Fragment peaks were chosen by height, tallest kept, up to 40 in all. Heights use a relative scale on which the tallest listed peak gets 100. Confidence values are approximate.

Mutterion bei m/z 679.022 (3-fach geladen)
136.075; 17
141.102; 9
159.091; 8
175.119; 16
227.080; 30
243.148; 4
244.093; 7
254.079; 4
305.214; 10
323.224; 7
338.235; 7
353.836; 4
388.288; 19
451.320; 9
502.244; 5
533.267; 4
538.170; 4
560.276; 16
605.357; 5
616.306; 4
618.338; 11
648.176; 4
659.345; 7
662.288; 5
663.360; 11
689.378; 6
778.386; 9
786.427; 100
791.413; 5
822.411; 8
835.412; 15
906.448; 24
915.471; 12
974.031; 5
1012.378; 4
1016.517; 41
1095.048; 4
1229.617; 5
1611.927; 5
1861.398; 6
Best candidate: AGDK(tmtpro)DDITEPAVC(cam)ALR, probability 0.99
Cleavages seen: 9 of 15; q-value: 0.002; From protein: Junction plakoglobin (Jup, Q6P0K8); Taxon: Rattus norvegicus; Order not shown by the fragments: A1-D3, K4-D5, V12-L15
Peaks accounted for:
136.075; 17 <?>
141.102; 9 <?>
159.091; 8 <?>
175.119; 16 <y1>
227.080; 30 <?>
243.148; 4 <?>
244.093; 7 <b3>
254.079; 4 <?>
305.214; 10 <cleaved tag>
323.224; 7 <?>
338.235; 7 <?>
353.836; 4 <?>
388.288; 19 <?>
451.320; 9 <?>
502.244; 5 <y4-17>
533.267; 4 <?>
538.170; 4 <?>
560.276; 16 <?>
605.357; 5 <internal GDK(tmtpro)>
616.306; 4 <b9-18(2+)>
618.338; 11 <y5>
648.176; 4 <?>
659.345; 7 <?>
662.288; 5 <?>
663.360; 11 <internal DK(tmtpro)D>
689.378; 6 <y6>
778.386; 9 <internal DK(tmtpro)DD>
786.427; 100 <y7>
791.413; 5 <b5>
822.411; 8 <?>
835.412; 15 <?>
906.448; 24 <b6>
915.471; 12 <y8>
974.031; 5 <?>
1012.378; 4 <?>
1016.517; 41 <y9>
1095.048; 4 <?>
1229.617; 5 <?>
1611.927; 5 <?>
1861.398; 6 <?>

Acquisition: Source organism: Rattus norvegicus. Photo-proximity labeling with antibody-conjugated flavin photocatalysts was used in live primary rat neurons to biotinylate and recover proteins near the GluA1 subunit of AMPA receptors. Enriched proteins were quantified by TMT multiplexed proteomics to find interactors, leading to a calcium sensor involved in homeostatic plasticity. Conditions of this sample: material: primary neurons. The peptides result from digestion with trypsin. Analysis was carried out on Orbitrap Exploris 480. Multiply charged fragments may be listed at their singly charged m/z, since the data were charge-deconvoluted.